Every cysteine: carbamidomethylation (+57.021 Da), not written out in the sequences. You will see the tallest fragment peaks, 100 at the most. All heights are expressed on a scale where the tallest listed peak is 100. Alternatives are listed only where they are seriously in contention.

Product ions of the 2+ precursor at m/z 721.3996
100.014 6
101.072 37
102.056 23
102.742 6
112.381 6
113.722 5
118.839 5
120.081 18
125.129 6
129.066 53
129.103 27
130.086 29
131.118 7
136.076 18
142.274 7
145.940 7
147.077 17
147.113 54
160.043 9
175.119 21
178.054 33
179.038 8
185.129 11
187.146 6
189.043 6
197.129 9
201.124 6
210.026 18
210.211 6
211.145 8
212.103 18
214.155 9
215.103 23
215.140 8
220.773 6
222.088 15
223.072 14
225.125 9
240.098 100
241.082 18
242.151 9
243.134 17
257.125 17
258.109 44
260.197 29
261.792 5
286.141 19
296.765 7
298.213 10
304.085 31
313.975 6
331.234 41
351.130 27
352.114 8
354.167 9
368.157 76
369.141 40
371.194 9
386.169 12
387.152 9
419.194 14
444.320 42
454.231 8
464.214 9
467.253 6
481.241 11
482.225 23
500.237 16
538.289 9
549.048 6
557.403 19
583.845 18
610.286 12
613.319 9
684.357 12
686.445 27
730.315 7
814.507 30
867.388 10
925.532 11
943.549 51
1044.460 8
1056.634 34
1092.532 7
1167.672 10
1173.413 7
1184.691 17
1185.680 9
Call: EQQLQ(deam)QELLALK - very high, 99%
Modifications: deamidation on Q5
Elemental formula: C63H108N16O22
Error: +1.6 ppm
Backbone bonds with an ion: 10 of 11
Marked peaks: 147.113 [y1], 260.197 [y2], 331.234 [y3], 444.320 [y4], 557.403 [y5], 686.445 [y6], 814.507 [y7], 943.549 [y8], 1056.634 [y9], 1184.691 [y10], 258.109 [b2], 386.169 [b3], 129.103 [y1-H2O], 130.086 [y1-NH3], 925.532 [y8-H2O], 1167.672 [y10-NH3], 583.845 [y10-H2O++], 240.098 [b2-H2O], 241.082 [b2-NH3], 368.157 [b3-H2O], 369.141 [b3-NH3], 481.241 [b4-H2O], 482.225 [b4-NH3], 610.286 [b5-H2O], 867.388 [b7-H2O], 102.056 [a1], 185.129 [internal LA], 214.155 [internal QL-CO], 215.140 [internal LQ(deam)-CO], 242.151 [internal QL], 243.134 [internal LQ(deam)], 257.125 [internal QQ], 298.213 [internal LLA], 371.194 [internal QLQ(deam)], 387.152 [internal Q(deam)QE], 500.237 [internal LQ(deam)QE], 101.072 [imm. Q]

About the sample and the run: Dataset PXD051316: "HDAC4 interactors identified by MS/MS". This sample is of Homo sapiens origin. Lysates of SK-LMS-1 cells expressing HDAC4-GFP pulled down with GFP-Trap magnetic agarose, eluted in Laemmli buffer, SDS-PAGE, in-gel trypsin digestion, nano UHPLC-MS/MS Top20 DDA, MaxQuant search. Recorded for this sample: strain: SK-LMS-1; material: cell lysate; genotype: HDAC4-GFP expression; treatment: HDAC4-GFP pull-down (GFP-Trap beads); extract: immunoprecipitate, in-gel trypsin digest; method: nano LC-MS/MS, Top20 data-dependent acquisition. The digest was prepared with trypsin. Spectra were acquired by HCD fragmentation.